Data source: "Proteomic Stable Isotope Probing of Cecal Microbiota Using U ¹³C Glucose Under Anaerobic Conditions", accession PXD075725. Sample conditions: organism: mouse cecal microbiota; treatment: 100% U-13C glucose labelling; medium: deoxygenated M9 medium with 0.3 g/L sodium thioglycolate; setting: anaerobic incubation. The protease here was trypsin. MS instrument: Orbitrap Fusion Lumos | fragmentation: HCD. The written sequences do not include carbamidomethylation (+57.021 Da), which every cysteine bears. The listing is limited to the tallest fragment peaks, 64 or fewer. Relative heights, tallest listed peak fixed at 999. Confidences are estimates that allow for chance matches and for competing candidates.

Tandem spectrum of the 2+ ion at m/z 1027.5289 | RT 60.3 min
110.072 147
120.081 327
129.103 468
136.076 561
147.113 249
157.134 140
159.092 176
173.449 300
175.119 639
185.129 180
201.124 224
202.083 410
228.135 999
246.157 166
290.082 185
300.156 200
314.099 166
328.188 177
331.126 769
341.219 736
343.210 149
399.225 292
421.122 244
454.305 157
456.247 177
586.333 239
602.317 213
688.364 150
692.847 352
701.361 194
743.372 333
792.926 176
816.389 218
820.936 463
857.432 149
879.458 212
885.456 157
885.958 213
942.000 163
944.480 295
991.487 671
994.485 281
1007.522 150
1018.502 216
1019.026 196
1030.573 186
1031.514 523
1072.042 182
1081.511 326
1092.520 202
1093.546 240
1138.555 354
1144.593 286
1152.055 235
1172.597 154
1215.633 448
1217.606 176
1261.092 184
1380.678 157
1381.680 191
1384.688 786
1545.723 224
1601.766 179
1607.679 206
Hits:
1. INLIDTPGHVDFTVEVER (50%)
2. INIIDTPGHVDFTVEVER (50%)
Neutral mass: 2053.043 Da
Ion assignments (first sequence):
110.072	immonium H
120.081	immonium F
175.119	y1
228.135	b2
328.188	int VEV
341.219	b3
454.305	b4
456.247	int NLID
692.847	y12++
743.372	y13++
857.432	y15++
879.458	y7
944.480	b9-NH3
994.485	y8
1019.026	p-NH3++
1093.546	y9
1384.688	y12